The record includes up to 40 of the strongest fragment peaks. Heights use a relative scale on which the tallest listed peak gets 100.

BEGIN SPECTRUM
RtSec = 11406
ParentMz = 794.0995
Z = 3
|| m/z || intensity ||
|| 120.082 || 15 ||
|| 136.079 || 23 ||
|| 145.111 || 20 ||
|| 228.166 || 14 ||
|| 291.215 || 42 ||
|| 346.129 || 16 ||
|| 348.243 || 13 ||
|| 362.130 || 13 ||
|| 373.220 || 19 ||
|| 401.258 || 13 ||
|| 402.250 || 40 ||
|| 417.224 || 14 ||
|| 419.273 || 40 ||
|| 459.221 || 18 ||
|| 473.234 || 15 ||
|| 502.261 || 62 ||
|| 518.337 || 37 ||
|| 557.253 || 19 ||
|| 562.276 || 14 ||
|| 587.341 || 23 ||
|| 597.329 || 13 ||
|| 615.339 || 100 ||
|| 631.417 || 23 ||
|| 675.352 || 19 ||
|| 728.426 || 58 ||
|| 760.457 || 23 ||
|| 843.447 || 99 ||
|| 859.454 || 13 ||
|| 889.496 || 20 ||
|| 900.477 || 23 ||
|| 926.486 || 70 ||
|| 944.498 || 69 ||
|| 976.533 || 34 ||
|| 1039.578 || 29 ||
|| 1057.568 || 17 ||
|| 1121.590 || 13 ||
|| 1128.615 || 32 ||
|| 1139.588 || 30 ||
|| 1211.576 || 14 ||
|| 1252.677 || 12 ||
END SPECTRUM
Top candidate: [+144.1021]-VEELLDTIAIYSEELVQK[+144.1021] 99%
Modifications: an iTRAQ 4-plex tag on the N-terminus and an iTRAQ 4-plex tag on K18
Molecular formula: C102[13C]6H178N22[15N]2O35
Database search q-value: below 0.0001
Residues the ladder does not order: V1-E2
Fragment ions: b4 (615.339), b6 (843.447), b7-H2O (926.486), b7 (944.498), b3 (502.261), b5 (728.426), y1 (291.215), y2-NH3 (402.250), y2 (419.273), y3 (518.337), y7 (976.533), b9 (1128.615), y8 (1139.588), b8-H2O (1039.578), y5 (760.457), y4 (631.417), y6 (889.496), b2 (373.220), b8 (1057.568), y8-H2O (1121.590), b4-H2O (597.329), y2-H2O (401.258), y9 (1252.677)

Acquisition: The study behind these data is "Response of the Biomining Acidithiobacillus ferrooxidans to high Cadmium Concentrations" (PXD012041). The sample under study is from Acidithiobacillus ferrooxidans ATCC 53993. Experimental condition: strain: ATCC 53993; material: cells; itraq mix: control (114), adapted to 100 mM CdSO4 (115), 60 min shock in 75 mM CdSO4 (116). Digestion protease: trypsin. Instrument | TripleTOF 5600.